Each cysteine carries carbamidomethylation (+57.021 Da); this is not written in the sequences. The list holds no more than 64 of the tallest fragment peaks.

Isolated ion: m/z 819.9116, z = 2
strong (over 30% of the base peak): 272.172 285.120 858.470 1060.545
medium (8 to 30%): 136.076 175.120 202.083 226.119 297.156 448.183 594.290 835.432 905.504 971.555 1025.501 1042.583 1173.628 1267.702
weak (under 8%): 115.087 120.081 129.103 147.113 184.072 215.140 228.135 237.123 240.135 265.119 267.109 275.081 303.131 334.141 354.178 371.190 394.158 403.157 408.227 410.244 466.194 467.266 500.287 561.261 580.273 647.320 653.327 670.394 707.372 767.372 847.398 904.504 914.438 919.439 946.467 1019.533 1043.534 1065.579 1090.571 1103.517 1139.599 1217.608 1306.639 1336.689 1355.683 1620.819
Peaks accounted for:
y1 +K: 147.113
y3 +NF: 408.227
y5 +GE: 594.290
y6 +L: 707.372
y8 +GA: 835.432
y10 +PQ: 1060.545
y11 +L: 1173.628
y12 +Y: 1336.689
b2 +NS: 202.083
b3 +T: 303.131
b4 +Y: 466.194
y1-H2O: 129.103
y9-NH3: 946.467
b2-H2O: 184.072
b3-H2O: 285.120
b4-H2O: 448.183
b9-H2O: 914.438
internal PQ: 226.119
internal TY-CO: 237.123
internal TY: 265.119
internal PQGA: 354.178
internal PQGAL: 467.266
F immonium: 120.081
Y immonium: 136.076
Match: NSTYLPQGALGENFK
Estimated confidence: 99%
Lower-ranked matches: none
PTMs: none | Calculated monoisotopic mass: 1637.8049 Da | Cleavages seen: 9 of 14 | Organism: Streptomyces rimosus | Measured neutral mass: 1637.809 Da

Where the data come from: Source organism: Streptomyces rimosus subsp. rimosus. Recorded for this sample: material: cells. Protease: trypsin. What were the spectra measured on? Q Exactive HF. Note that fragments of known charge are reported as if singly charged.